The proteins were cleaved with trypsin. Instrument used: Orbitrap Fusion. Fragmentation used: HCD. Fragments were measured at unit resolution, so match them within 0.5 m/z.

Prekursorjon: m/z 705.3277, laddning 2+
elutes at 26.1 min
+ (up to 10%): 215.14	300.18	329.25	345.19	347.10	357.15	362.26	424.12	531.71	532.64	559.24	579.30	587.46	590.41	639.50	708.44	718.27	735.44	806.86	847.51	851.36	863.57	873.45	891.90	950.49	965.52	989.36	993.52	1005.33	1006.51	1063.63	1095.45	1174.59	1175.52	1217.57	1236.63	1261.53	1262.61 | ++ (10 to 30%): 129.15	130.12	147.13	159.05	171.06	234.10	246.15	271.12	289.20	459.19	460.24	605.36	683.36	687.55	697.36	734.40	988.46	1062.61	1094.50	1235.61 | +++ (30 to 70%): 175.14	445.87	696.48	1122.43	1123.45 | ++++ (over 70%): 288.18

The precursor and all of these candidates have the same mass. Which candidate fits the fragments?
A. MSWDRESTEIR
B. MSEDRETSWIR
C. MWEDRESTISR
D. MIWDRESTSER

A
The matched b and y ions number 11 for A, 7 for B, 7 for C and 5 for D.

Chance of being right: 0.99
Annotation: immonium W at 159.05, y1 at 175.14, y2-NH3 at 271.12, y2 at 288.18, y7^2 at 445.87, y9-H2O^2 or y5-H2O at 587.46, y5 at 605.36, prec-H2O^2 at 696.48, y6 at 734.40, y6+i at 735.44, y7-NH3 at 873.45, a8 at 965.52, y8-NH3 at 988.46, y8-NH3+i at 989.36, b8 at 993.52, a9 at 1094.50, b9 at 1122.43, b9+i at 1123.45, y9-NH3 at 1174.59, b10-H2O at 1217.57, b10 at 1235.61, b10+i at 1236.63, y10-NH3 at 1261.53, y10-NH3+i at 1262.61